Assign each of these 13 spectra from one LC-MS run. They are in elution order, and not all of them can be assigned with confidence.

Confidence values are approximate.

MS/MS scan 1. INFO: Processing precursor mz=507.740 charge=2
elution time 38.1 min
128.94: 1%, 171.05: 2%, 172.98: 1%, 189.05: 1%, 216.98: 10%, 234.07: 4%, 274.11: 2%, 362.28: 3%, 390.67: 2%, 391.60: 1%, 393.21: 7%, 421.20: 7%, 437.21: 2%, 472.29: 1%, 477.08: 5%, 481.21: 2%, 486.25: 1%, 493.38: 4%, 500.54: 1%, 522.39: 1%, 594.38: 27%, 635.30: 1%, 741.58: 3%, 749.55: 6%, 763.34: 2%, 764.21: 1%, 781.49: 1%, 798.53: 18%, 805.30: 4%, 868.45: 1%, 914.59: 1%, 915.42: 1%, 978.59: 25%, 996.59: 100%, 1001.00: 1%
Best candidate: TDGFTMQSK
Certainty: high, 99%
Close rivals: none found
Cleavages seen: 7 of 8
Marked peaks:
b2	216.98
y2	234.07
y3	362.28
y7-H2O++	390.67
a4	393.21
b4	421.20
y4	493.38
y5	594.38
y6	741.58
y7	798.53
b8	868.45

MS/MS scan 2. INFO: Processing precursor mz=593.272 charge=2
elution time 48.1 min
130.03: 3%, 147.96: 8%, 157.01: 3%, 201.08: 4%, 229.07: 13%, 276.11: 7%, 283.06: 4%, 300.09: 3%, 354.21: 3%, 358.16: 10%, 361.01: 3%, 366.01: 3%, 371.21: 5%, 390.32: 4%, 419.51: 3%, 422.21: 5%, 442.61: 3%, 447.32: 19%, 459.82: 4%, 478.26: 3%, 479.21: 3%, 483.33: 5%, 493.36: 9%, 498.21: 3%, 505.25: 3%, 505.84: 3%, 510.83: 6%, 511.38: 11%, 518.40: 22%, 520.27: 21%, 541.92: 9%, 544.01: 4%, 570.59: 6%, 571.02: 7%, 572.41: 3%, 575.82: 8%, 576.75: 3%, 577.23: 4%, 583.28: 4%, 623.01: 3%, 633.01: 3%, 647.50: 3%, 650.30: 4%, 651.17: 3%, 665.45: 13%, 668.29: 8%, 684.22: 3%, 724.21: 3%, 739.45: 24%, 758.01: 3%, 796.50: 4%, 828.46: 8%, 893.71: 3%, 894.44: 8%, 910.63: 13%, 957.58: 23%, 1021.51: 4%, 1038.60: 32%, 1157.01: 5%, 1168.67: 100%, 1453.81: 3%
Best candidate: VEEYFAGNKE
Certainty: high, 99%
Close rivals: none found
Cleavages seen: 9 of 9
Marked peaks:
y1	147.96
a2	201.08
b2	229.07
y2	276.11
b3	358.16
y3	390.32
y4	447.32
y8++	479.21
a4	493.36
y5	518.40
y9++	544.01
y6-H2O	647.50
b5-H2O	650.30
y6	665.45
b5	668.29
b6	739.45
b7	796.50
y7	828.46
b8	910.63
y8	957.58
b9-NH3	1021.51
b9	1038.60

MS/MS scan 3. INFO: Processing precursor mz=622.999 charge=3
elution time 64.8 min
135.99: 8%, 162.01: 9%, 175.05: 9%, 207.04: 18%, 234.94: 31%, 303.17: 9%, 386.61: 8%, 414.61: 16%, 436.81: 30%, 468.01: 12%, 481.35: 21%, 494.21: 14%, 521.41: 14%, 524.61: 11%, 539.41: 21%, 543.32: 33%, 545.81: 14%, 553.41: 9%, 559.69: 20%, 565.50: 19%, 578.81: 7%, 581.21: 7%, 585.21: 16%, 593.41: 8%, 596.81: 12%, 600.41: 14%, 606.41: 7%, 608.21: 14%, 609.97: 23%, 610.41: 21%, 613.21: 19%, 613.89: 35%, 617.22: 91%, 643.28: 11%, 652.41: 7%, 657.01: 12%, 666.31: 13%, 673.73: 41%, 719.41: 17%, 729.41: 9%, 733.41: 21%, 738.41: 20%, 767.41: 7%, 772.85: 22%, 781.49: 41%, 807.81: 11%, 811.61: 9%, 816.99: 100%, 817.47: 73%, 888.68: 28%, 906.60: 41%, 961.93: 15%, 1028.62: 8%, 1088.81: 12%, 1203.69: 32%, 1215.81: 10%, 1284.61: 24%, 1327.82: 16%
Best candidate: YAASQQTRPTVVYVGAR
Certainty: high, 99%
Close rivals: none found
Cleavages seen: 11 of 16
Marked peaks:
y1	175.05
b2	234.94
y3	303.17
y9++	481.35
b5	521.41
y10++	559.69
y5	565.50
b11-H2O++	593.41
y11++	609.97
precursor-H2O+++	617.22
y12++	673.73
b13++ or b7-NH3	733.41
y14++	781.49
b15++	811.61
y15++	816.99
b8	906.60
b11	1203.69

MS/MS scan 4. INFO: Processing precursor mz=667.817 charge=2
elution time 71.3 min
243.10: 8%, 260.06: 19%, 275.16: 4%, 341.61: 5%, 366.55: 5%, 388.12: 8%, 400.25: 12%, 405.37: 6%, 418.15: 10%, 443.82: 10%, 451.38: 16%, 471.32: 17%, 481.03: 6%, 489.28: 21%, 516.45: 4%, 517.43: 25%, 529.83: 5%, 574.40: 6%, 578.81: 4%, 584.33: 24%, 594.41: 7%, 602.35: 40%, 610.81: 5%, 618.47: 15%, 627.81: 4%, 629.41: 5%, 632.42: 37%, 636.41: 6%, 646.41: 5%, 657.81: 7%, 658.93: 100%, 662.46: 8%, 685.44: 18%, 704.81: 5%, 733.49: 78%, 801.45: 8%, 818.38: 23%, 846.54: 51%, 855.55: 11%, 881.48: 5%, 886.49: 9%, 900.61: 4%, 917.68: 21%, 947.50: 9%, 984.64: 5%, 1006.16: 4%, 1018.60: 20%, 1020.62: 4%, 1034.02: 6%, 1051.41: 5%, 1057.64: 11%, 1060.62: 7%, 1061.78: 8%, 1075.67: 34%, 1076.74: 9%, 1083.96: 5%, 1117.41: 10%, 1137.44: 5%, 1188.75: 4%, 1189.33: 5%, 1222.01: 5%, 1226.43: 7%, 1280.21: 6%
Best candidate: VC[+57.0215]GTAITDELQK
Certainty: high, 99%
Close rivals: none found
Cleavages seen: 11 of 11
Marked peaks:
b2	260.06
y2	275.16
b4-H2O	400.25
b4	418.15
b5-H2O	471.32
b5	489.28
y4	517.43
a6	574.40
b6-H2O	584.33
b6	602.35
y11++	618.47
y5	632.42
precursor-H2O++	658.93
b7-H2O	685.44
y6	733.49
b8-NH3	801.45
b8	818.38
y7	846.54
y8-NH3	900.61
y8	917.68
b9	947.50
y9	1018.60
y10-H2O	1057.64
b10	1060.62
y10	1075.67
y10 M+1	1076.74
b11	1188.75

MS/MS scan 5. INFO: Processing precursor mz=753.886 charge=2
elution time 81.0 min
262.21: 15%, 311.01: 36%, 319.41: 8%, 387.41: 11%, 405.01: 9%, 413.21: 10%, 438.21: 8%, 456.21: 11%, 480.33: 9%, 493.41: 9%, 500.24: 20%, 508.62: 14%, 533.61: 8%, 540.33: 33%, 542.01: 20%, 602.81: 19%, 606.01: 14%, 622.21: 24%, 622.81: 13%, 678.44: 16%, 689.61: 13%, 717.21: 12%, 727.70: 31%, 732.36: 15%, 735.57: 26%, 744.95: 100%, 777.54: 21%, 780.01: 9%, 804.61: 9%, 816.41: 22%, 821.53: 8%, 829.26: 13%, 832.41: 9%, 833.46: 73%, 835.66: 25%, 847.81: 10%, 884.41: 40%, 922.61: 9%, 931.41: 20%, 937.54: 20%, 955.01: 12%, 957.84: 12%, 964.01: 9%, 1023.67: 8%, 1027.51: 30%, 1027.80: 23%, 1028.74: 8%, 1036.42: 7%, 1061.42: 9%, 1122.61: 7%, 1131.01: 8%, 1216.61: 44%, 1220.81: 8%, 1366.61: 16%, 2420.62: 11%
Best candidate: APESVVFVQC[+57.0215]AGSR
Certainty: medium, 65%
Close rivals: none of these [very low, 35%]
Marked peaks:
y2	262.21
y3	319.41
a5	456.21
y6	678.44
precursor-H2O++	744.95
y7	777.54
b9	957.84
y9	1023.67
y10	1122.61

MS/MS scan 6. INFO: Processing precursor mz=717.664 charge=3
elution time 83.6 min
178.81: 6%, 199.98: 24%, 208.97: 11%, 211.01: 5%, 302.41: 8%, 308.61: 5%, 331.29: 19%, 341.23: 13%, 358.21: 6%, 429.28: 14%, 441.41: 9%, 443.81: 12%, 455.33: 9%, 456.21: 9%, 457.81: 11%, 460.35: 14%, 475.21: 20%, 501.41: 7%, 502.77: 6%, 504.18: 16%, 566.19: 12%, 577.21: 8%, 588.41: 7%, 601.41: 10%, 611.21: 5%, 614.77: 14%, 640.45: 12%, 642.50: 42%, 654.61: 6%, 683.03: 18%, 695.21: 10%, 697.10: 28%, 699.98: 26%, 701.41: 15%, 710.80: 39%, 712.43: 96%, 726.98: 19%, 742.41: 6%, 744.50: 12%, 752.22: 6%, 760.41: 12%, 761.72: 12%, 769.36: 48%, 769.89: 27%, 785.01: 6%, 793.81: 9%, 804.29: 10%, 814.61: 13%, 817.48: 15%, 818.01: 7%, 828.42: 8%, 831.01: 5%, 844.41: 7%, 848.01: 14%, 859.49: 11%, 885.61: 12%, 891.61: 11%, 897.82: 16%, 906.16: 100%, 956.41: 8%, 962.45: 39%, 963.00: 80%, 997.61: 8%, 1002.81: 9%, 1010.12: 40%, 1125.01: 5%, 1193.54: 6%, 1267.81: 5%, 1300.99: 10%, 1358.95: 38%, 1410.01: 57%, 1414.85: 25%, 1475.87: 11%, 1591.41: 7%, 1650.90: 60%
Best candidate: NLLC[+57.0215]LSGDHQQFGDHPNAK
Certainty: high, 99%
Close rivals: none found
Cleavages seen: 9 of 18
Marked peaks:
b2-NH3	211.01
b3	341.23
y4	429.28
b4	501.41
y5	566.19
b6	701.41
b13-H2O++	726.98
y14-H2O++	760.41
y14++	769.36
b14++	793.81
y8	885.61
y16++	906.16
y17++	962.45
b18++	1002.81
y15	1650.90

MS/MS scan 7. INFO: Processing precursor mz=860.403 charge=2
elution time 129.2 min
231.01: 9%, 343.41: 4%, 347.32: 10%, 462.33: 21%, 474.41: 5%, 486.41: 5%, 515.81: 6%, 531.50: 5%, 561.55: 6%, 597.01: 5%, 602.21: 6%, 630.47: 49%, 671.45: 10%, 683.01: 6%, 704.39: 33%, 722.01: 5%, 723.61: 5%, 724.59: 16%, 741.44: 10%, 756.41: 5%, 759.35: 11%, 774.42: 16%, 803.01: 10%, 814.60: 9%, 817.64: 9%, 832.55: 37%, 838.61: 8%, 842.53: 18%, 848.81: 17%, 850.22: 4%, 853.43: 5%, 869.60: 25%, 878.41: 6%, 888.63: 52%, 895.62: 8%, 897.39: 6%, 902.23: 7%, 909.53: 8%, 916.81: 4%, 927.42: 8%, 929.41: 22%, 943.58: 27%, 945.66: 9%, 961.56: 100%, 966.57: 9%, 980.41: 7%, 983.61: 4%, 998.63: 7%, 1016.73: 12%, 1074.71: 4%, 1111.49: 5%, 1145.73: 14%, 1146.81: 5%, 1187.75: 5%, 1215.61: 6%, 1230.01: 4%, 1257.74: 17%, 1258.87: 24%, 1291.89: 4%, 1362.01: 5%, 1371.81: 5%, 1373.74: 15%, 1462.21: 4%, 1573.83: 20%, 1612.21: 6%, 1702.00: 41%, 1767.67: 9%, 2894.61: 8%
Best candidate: GLTTC[+57.0215]LLEGAELDAEK
Certainty: high, 99%
Close rivals: none found
Cleavages seen: 10 of 15
Marked peaks:
y3	347.32
y4	462.33
y6	704.39
b7-H2O	741.44
b7	759.35
y8-H2O	814.60
y8	832.55
b8	888.63
b9-H2O	927.42
y9-H2O	943.58
b9	945.66
y9	961.56
b10-H2O	998.63
b10	1016.73
y10	1074.71
b11	1145.73
b11 M+1	1146.81
y11	1187.75
b12	1258.87
b13	1373.74
b15	1573.83

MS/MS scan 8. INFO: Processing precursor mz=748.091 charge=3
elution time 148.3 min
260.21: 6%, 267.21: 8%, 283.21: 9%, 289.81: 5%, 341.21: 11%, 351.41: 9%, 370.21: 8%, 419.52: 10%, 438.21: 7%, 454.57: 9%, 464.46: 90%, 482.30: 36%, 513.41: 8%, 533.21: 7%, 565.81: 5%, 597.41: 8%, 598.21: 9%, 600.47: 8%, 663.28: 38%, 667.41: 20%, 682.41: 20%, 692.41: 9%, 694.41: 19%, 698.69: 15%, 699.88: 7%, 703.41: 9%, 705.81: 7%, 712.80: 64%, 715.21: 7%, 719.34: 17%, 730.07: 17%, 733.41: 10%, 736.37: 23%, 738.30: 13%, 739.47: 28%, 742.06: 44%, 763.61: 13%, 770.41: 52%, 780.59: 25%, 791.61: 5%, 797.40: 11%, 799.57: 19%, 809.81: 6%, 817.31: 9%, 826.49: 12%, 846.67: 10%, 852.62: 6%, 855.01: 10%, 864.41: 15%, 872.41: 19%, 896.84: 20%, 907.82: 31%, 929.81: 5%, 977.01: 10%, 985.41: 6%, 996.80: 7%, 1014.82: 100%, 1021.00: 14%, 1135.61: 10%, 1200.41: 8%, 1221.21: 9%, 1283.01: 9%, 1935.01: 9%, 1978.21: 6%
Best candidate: no confident match

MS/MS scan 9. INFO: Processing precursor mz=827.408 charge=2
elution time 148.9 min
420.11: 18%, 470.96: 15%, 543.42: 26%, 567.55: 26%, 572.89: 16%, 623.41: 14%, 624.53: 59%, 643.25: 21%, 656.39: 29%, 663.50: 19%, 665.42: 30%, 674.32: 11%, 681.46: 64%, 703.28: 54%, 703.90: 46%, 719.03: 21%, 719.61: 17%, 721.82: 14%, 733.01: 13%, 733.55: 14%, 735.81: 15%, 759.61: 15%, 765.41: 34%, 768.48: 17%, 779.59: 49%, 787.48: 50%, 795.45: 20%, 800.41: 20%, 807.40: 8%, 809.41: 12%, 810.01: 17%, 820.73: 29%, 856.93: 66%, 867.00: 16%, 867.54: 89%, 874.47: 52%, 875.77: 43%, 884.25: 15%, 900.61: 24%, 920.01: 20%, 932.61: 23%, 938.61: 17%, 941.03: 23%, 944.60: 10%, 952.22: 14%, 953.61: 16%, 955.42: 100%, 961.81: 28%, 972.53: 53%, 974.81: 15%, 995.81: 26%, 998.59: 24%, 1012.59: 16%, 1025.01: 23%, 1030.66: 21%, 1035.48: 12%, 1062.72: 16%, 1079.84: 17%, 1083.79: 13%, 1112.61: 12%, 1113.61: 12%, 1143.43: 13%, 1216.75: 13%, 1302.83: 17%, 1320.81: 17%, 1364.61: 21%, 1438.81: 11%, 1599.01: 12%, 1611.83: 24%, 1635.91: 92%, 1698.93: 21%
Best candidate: DIQDAIMSVGGEFGSK
Certainty: high, 99%
Close rivals: none found
Cleavages seen: 7 of 15
Marked peaks:
b5	543.42
y6	624.53
b6	656.39
y7	681.46
b7	787.48
y9	867.54
b8	874.47
y10	998.59
b10-H2O	1012.59
b10	1030.66
b12	1216.75

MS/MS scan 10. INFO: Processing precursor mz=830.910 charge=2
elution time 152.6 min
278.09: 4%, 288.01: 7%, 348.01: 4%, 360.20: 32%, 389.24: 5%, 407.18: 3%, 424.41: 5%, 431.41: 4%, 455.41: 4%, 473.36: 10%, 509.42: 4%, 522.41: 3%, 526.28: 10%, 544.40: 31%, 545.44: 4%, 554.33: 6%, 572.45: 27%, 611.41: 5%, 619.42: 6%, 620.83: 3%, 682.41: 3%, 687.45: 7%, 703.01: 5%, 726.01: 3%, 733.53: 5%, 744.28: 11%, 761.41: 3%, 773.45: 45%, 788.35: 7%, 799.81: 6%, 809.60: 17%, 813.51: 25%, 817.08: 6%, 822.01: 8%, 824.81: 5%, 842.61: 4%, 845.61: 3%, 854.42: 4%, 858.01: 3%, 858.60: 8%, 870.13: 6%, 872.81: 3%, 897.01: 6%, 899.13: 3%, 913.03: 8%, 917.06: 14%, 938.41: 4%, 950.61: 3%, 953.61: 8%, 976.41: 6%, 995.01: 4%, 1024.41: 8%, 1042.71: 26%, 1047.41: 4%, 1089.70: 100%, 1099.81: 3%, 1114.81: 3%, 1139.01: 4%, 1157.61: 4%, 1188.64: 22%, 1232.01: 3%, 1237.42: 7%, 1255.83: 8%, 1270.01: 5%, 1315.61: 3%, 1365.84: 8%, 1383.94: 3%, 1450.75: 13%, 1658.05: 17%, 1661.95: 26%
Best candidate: IPFDVPYPLPDEMK
Certainty: high, 99%
Close rivals: none found
Cleavages seen: 7 of 13
Marked peaks:
y3-H2O	389.24
y3	407.18
b4-H2O	455.41
b4	473.36
y4	522.41
a5	544.40
b5-H2O	554.33
b5	572.45
y5	619.42
y12++	726.01
precursor-H2O++	822.01
b9	1042.71
y9	1089.70
y10	1188.64
b12-H2O	1365.84
b12	1383.94
y12	1450.75

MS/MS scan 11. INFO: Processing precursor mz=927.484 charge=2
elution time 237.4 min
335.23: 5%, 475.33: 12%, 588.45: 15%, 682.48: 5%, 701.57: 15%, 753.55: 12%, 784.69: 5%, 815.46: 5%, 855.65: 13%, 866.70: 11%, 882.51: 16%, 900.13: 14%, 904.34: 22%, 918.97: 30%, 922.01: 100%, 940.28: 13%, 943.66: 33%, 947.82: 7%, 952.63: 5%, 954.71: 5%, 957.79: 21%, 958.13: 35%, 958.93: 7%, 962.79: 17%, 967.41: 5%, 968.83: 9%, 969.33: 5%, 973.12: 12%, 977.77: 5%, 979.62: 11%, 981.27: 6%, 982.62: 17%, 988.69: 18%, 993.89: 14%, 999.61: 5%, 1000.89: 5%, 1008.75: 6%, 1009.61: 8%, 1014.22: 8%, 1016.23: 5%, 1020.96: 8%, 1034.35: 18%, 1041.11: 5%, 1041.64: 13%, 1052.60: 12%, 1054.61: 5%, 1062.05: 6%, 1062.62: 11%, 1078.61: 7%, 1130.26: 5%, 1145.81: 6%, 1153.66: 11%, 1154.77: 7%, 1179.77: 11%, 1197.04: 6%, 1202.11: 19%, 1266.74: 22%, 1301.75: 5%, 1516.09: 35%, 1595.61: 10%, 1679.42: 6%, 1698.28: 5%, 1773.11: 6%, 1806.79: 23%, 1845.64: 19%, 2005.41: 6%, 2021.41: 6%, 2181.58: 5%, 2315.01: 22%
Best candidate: [-17.0265]-QILHILTADIAEAFGMK
Certainty: high, 99%
Close rivals: none found
Cleavages seen: 10 of 16
Marked peaks:
y3	335.23
b4	475.33
b5	588.45
y6	682.48
b6	701.57
y7	753.55
b7-H2O	784.69
y15++	815.46
b8-H2O	855.65
y8	866.70
b9	988.69
y10	1052.60
y11	1153.66
y12	1266.74
b12	1301.75

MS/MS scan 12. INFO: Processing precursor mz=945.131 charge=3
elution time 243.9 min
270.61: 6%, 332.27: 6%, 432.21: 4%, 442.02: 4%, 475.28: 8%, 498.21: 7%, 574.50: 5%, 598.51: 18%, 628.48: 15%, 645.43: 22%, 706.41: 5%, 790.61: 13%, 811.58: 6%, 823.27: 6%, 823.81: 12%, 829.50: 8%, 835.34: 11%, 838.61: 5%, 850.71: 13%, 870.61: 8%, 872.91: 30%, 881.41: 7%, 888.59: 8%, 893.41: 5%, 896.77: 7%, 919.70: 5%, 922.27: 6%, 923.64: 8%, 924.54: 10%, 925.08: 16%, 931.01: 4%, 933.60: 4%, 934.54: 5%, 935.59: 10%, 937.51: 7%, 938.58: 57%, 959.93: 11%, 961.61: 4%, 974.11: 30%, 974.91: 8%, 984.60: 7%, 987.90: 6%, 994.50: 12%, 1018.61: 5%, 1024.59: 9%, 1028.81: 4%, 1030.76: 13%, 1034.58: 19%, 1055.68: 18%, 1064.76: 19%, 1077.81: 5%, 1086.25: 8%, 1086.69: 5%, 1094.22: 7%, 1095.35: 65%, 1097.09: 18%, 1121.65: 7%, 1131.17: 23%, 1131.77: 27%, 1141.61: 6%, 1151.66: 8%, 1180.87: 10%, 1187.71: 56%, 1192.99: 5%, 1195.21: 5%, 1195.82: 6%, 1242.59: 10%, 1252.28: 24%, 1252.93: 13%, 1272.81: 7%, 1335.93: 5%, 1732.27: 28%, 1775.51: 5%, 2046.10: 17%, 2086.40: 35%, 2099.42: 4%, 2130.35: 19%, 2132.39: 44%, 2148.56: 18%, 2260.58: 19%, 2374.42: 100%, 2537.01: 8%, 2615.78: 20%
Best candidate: FALQNAGSVASLMLTTEAMIADKPEPK
Certainty: fairly high, 90%
Close rivals: none found
Cleavages seen: 8 of 26
Marked peaks:
b3	332.27
b5	574.50
y5	598.51
b6-NH3	628.48
b6	645.43
b9-H2O	870.61
y25+++	872.91
b9	888.59
y21-H2O++	1086.25
y21++	1095.35
a12	1131.77
y23++	1187.71
b13-H2O	1272.81
y20	2132.39
y22	2260.58
y23	2374.42
y25	2615.78

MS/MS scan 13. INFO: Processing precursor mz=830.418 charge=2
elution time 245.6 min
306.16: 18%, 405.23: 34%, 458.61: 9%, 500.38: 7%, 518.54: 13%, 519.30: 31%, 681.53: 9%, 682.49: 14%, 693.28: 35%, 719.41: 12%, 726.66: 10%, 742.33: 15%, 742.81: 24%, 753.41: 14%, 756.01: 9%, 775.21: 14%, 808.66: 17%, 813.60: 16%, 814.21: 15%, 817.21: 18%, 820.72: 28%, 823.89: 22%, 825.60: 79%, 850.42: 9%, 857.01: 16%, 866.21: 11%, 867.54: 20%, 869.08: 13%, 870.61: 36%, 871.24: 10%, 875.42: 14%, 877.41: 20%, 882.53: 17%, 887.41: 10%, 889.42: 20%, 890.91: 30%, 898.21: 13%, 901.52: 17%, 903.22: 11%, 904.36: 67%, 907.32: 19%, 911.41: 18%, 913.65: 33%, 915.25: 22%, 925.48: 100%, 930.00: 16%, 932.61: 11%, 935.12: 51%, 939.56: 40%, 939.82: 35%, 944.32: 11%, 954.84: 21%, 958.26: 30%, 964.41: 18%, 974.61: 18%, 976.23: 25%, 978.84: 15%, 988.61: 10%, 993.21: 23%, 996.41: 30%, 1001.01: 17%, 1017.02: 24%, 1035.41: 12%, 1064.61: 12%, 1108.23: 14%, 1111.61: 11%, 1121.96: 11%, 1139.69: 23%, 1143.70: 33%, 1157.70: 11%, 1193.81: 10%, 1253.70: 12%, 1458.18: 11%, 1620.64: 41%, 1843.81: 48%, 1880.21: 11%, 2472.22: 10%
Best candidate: no reliable match

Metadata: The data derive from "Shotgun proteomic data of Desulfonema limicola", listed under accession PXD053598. Organism of origin: Desulfonema limicola str. Jadebusen. Proteogenomic study of substrate-dependent catabolic and regulatory networks in the sulfate-reducing family Desulfobacteraceae. This dataset covers shotgun proteomes (soluble fraction) of Desulfonema limicola grown anaerobically with different organic substrates, here butyrate and a fatty acid mix, in biological replicates. The sample: strain: Jadebusen; material: cells; extract: whole-cell urea/thiourea lysate, tryptic in-solution digest (shotgun). Cleavage enzyme: trypsin. The measurements were made on Bruker Daltonics amaZon series. Fragment tolerance: 0.5 m/z.